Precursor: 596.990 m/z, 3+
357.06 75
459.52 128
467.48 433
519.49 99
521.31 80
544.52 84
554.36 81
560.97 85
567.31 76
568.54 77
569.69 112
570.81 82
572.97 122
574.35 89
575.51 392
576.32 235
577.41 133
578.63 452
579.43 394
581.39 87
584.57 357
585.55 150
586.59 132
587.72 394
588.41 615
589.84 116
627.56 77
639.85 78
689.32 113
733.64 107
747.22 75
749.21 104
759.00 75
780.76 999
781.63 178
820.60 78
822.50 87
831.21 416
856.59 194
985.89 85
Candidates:
- KTPALETDPM(ox)AVFKPK, probability 0.99
PTMs: oxidation on M10 | Matched intensity: 35% | Backbone bonds with an ion: 7 of 15 | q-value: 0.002 | Source protein: Ribophorin II (SELMODRAFT_74404, D8QQJ1) | Location: 45-60 | Species: Selaginella moellendorffii | Order not fixed by the main ion series: P3-L5, T7-D8, P9-M10, A11-V12, F13-K16
Marked peaks:
467.48,y8^2
519.49,y4
575.51,y10^2
639.85,y11^2
689.32,y6
780.76,y14^2
831.21,y15^2
856.59,b8

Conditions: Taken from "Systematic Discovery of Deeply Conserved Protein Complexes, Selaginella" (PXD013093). Biological source: Selaginella moellendorffii. Native extract in Tris/NaCl/NP40 buffer; SEC or triple-column ion exchange (PolyWax, PolyWax, PolyCAT) HPLC fractionation; SP3 or ultrafiltration buffer exchange, reduction/alkylation, trypsin digest, C18 desalting; 75 min data-dependent LC-MS/MS on Orbitrap Fusion/Lumos. The sample: run type: fraction series; material: green tissue; extract: native protein extract, size exclusion chromatography; fraction: SEC fraction 12. The digesting enzyme was trypsin. Instrument: Orbitrap Fusion Lumos. Fragment tolerance: 0.5 m/z.